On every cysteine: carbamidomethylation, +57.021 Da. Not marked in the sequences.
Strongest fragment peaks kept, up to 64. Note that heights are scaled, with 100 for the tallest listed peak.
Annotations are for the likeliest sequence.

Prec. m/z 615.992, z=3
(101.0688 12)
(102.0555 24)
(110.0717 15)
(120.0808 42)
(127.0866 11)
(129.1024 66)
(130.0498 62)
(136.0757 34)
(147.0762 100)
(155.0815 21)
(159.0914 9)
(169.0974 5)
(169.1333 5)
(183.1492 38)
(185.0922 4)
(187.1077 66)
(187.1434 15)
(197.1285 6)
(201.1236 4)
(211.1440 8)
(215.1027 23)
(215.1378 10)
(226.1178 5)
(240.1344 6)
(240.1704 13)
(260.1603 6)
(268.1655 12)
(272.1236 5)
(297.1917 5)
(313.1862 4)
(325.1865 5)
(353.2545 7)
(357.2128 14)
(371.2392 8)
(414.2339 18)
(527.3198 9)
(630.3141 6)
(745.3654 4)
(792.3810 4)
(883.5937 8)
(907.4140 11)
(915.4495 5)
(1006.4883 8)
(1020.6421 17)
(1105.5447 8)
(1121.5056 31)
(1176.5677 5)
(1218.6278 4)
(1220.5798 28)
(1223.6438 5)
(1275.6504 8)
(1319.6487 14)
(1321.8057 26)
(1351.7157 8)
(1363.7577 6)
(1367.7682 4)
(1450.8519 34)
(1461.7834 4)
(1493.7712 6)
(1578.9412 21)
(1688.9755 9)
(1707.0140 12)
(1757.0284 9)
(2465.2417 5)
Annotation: 147.0762 y(1) +Q | 260.1603 y(2) +I | 357.2128 y(3) +P | 414.2339 y(4) +G | 527.3198 y(5) +L | 215.1027 b(2) +DV | 272.1236 b(3) +G | 907.4140 b(8) | 1006.4883 b(9) +V | 1121.5056 b(10) +D | 1220.5798 b(11) +V | 1319.6487 b(12) +V | 130.0498 y(1)-NH3 | 187.1077 a(2) | 127.0866 internal GP-CO | 155.0815 internal GP | 183.1492 internal PI-CO | 211.1440 internal PI | 268.1655 internal LGP | 102.0555 imm E | 136.0757 imm Y
Possible sequences:
- DVGSYQEKVDVVLGPIQ - 0.99
Modifications: none
Elemental formula: C82H132N20O28
Calculated monoisotopic mass: 1844.9520 Da
Cleavages seen: 11 of 16
Species: Mus musculus

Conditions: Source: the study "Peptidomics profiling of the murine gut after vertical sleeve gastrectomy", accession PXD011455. The specimen is from Mus musculus. No protease was used to prepare these peptides. Acquisition was done on Q Exactive.